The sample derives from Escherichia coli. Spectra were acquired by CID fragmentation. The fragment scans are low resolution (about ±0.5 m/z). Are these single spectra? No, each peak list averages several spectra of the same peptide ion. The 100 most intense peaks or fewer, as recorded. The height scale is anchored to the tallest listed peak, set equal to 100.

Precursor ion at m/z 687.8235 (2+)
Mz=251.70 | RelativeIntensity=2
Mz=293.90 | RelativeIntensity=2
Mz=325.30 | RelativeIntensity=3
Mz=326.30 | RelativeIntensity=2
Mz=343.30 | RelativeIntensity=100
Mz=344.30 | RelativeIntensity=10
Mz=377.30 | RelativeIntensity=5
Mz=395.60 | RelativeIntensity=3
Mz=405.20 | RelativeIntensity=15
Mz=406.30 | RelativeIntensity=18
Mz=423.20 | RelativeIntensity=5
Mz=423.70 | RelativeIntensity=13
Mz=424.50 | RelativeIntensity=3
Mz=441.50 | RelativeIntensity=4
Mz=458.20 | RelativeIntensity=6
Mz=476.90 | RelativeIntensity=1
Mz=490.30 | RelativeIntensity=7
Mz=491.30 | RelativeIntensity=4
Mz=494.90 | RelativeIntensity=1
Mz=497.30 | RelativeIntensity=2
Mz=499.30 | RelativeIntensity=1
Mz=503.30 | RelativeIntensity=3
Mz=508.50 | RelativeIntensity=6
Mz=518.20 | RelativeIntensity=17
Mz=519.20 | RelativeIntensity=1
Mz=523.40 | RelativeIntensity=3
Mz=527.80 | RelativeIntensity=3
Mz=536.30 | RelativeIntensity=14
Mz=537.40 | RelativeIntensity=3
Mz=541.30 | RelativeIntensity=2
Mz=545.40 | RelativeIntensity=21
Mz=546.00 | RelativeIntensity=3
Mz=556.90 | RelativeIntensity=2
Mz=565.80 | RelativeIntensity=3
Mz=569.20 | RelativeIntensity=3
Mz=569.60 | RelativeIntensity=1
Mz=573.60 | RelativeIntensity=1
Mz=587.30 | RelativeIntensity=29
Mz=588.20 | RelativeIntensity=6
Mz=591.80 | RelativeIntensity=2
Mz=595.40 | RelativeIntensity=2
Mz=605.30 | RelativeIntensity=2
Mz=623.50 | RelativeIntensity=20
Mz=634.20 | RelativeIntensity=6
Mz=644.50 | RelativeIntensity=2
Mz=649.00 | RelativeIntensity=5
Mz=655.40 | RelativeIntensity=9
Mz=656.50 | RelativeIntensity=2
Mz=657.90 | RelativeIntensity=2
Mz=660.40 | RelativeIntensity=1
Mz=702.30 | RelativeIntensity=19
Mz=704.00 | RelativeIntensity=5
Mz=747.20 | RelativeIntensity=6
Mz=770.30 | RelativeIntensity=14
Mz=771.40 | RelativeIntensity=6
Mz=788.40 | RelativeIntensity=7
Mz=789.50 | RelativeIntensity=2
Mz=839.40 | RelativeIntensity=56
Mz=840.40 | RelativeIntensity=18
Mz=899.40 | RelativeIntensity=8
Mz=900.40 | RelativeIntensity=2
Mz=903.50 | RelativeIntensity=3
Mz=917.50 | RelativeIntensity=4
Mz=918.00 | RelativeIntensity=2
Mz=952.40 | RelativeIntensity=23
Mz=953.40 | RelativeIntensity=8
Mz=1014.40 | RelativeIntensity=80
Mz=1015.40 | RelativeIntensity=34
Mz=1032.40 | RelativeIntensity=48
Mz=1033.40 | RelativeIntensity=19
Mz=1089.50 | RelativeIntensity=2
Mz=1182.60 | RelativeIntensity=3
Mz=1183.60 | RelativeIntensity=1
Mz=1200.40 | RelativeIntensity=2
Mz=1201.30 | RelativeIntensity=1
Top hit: EGVHLHDEDPAR (confidence 99%)
Modified residues: none | Calculated monoisotopic mass: 1373.6324 Da | Explained intensity: 81% | Bonds covered: 9 of 11 | Protein: Mannosyl-3-phosphoglycerate phosphatase (yedP, P76329) | Protein positions: 237-248 | Organism: Escherichia coli | Order not shown by the fragments: G2-V3, P10-A11
Marked peaks:
  343.30 y3+
  458.20 y4+
  587.30 y5+
  702.30 y6+
  839.40 y7+
  952.40 y8+
  1089.50 y9+
  545.40 y9++
  623.50 y11++
  423.20 b4+
  536.30 b5+
  788.40 b7+
  917.50 b8+
  1032.40 b9+
  1200.40 b11+
  325.30 y3-H2O+
  569.20 y5-H2O+
  405.20 b4-H2O+
  518.20 b5-H2O+
  655.40 b6-H2O+
  770.30 b7-H2O+
  899.40 b8-H2O+
  1014.40 b9-H2O+
  1182.60 b11-H2O+
  519.20 b5-H2O+ 13C
  537.40 b5+ 13C
  588.20 y5+ 13C
  656.50 b6-H2O+ 13C
  771.40 b7-H2O+ 13C
  789.50 b7+ 13C
  840.40 y7+ 13C
  900.40 b8-H2O+ 13C
  953.40 y8+ 13C
  1015.40 b9-H2O+ 13C
  1033.40 b9+ 13C
  1183.60 b11-H2O+ 13C
  1201.30 b11+ 13C